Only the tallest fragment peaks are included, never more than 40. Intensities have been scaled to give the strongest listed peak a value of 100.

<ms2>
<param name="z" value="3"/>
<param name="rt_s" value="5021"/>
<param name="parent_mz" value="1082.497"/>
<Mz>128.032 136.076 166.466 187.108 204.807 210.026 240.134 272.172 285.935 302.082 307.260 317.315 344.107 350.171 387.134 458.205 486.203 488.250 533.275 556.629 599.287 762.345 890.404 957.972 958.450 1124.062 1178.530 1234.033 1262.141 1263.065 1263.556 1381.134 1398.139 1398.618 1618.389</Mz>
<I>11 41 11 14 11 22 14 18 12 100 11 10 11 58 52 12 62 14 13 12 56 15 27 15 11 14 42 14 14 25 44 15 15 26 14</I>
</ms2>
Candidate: C(+57.02)PEVLYQPSM(+15.99)IGMENAGIHETTYNSIM(+15.99)K
Est. probability: 0.20
Other candidates: C(+57.02)PEVLYQPSMIGM(+15.99)ENAGIHETTYNSIM(+15.99)K (0.20); C(+57.02)PEVLYQPSM(+15.99)IGM(+15.99)ENAGIHETTYNSIMK (0.20); anything else (0.40)
Localization is not certain.
Observed mass: 3244.469 Da
Annotated peaks under the best match: 136.076 (immonium Y); 387.134 (b3); 458.205 (a4); 486.203 (b4); 599.287 (b5); 762.345 (b6); 890.404 (b7); 1178.530 (y21++); 1234.033 (y22-NH3++)

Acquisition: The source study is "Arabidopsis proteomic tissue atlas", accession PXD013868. Sample origin: Arabidopsis thaliana. Proteins were cut into peptides with trypsin. The measurements used Q Exactive HF as the mass spectrometer and HCD for fragmentation.